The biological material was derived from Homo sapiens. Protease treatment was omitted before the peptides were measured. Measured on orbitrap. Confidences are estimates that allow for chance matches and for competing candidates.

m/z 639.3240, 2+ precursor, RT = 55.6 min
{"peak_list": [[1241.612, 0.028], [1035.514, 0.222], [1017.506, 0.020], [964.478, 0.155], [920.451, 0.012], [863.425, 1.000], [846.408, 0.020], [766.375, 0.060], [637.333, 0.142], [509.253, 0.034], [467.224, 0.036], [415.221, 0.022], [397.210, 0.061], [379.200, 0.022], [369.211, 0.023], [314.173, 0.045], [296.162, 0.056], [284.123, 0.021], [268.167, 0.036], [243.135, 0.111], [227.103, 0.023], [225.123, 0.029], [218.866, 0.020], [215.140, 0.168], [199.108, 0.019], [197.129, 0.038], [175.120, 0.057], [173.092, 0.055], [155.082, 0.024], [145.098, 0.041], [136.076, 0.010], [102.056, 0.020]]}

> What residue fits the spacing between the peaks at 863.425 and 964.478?
Observed difference: 101.053. Matching residue: threonine (T). Residue mass: 101.048.

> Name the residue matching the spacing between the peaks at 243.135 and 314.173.
The two peaks differ by 71.038; this matches alanine (A), residue mass 71.037.

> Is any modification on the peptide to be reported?
No reportable modification.

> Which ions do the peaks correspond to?
102.056: a1; 136.076: immonium Y; 145.098: internal AT-CO; 155.082: internal AT-H2O; 173.092: internal AT; 175.120: y1; 199.108: internal TP; 215.140: a2; 225.123: b2-H2O; 227.103: internal PE; 243.135: b2; 284.123: internal PEG; 296.162: b3-H2O; 314.173: b3; 397.210: b4-H2O; 415.221: b4; 467.224: y3; 509.253: y9-H2O++; 637.333: y5; 766.375: y6; 846.408: y7-NH3; 863.425: y7; 964.478: y8; 1017.506: y9-H2O; 1035.514: y9

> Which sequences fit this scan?
#1 ELATPEGIYER (very strong, 99%)

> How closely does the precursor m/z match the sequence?
Theoretical m/z = 639.3222, thus error = +2.7 ppm.

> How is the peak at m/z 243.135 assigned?
The peak at m/z 243.135 belongs to b2, i.e. the first 2 residues (EL), charge 1+.

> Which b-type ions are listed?
b2, b3 and b4.